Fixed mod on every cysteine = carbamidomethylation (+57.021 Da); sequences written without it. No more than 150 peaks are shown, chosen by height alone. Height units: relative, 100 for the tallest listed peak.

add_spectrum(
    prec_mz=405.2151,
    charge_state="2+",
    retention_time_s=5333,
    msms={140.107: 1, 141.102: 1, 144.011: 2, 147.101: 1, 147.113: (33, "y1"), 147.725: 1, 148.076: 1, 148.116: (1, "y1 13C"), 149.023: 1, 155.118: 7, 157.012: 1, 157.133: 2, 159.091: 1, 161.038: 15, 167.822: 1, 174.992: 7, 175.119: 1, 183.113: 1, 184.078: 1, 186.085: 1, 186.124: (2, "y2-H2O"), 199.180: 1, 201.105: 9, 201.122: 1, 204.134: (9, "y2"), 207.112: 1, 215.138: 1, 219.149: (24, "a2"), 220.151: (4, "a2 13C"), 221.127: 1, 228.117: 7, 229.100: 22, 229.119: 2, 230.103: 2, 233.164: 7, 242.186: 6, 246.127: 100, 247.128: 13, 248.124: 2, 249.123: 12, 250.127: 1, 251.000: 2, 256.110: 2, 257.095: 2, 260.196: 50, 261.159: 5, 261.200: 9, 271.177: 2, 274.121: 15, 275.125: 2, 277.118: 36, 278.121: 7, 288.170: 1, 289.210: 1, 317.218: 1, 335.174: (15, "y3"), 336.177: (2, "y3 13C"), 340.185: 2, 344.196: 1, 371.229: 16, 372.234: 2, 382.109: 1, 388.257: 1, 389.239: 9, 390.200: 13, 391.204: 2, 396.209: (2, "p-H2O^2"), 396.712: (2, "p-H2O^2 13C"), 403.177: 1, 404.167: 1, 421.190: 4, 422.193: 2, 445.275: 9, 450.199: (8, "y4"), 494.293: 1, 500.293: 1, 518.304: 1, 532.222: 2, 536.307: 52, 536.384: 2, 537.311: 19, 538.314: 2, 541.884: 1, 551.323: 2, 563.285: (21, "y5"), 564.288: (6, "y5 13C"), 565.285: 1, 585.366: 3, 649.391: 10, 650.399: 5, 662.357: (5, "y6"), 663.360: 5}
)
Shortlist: {"FVLDMGK": "very strong, 99%"}
Precursor mass error: +0.4 ppm
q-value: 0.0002
Protein: NADP-dependent alcohol dehydrogenase (adhA, Q6MPF5)
Neutral mass: 808.416 Da
Residues the ladder does not order: none

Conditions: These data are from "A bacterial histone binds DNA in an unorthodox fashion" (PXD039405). Sample conditions: organism: Bdellovibrio bacteriovorus; material: cells; extract: whole cell extract; method: Q Exactive, HCD, 120 min gradient. The peptides result from digestion with trypsin. These are HCD spectra.